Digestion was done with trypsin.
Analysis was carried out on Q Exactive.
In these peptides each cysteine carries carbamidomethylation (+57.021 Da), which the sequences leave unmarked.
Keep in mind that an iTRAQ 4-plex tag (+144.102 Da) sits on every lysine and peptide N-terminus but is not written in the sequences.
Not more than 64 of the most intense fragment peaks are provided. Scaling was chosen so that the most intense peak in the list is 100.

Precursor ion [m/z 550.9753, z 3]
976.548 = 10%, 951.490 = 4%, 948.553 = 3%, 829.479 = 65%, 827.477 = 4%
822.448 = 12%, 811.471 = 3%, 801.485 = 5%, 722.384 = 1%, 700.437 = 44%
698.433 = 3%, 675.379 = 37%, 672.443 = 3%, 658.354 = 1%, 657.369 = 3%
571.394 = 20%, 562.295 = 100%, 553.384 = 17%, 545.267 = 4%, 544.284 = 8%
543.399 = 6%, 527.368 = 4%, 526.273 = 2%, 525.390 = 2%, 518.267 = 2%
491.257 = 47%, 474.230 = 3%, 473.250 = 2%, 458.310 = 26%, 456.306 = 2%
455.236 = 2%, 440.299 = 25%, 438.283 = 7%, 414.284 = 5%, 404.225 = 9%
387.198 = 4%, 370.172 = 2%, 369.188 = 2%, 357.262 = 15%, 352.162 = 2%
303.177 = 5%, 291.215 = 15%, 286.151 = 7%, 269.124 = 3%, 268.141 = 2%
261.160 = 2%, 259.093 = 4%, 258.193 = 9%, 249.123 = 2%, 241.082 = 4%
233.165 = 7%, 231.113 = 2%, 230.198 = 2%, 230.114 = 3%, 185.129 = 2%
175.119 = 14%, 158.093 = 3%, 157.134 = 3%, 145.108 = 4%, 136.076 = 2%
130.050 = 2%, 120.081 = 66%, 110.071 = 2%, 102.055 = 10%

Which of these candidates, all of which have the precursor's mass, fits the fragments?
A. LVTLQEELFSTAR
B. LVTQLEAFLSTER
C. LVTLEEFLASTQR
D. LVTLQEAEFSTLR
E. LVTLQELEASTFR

C
Matched b and y ions per candidate: 5 for A, 4 for B, 15 for C, 5 for D and 5 for E.

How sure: 99%
Fragment assignments:
* 175.12 = y1
* 303.18 = y2
* 404.23 = y3
* 491.26 = y4
* 562.30 = y5
* 675.38 = y6
* 822.45 = y7
* 951.49 = y8
* 258.19 = b1
* 357.26 = b2
* 458.31 = b3
* 571.39 = b4
* 700.44 = b5
* 829.48 = b6
* 976.55 = b7
* 158.09 = y1-NH3
* 286.15 = y2-NH3
* 387.20 = y3-NH3
* 473.25 = y4-H2O
* 474.23 = y4-NH3
* 544.28 = y5-H2O
* 545.27 = y5-NH3
* 657.37 = y6-H2O
* 658.35 = y6-NH3
* 440.30 = b3-H2O
* 553.38 = b4-H2O
* 811.47 = b6-H2O
* 230.20 = a1
* 543.40 = a4
* 672.44 = a5
* 801.49 = a6
* 948.55 = a7
* 157.13 = int LA-CO
* 185.13 = int LA
* 230.11 = int TQ
* 233.17 = int FL-CO
* 241.08 = int EE-H2O
* 259.09 = int EE
* 261.16 = int FL
* 102.06 = imm(E)
* 120.08 = imm(F)
* 145.11 = intact tag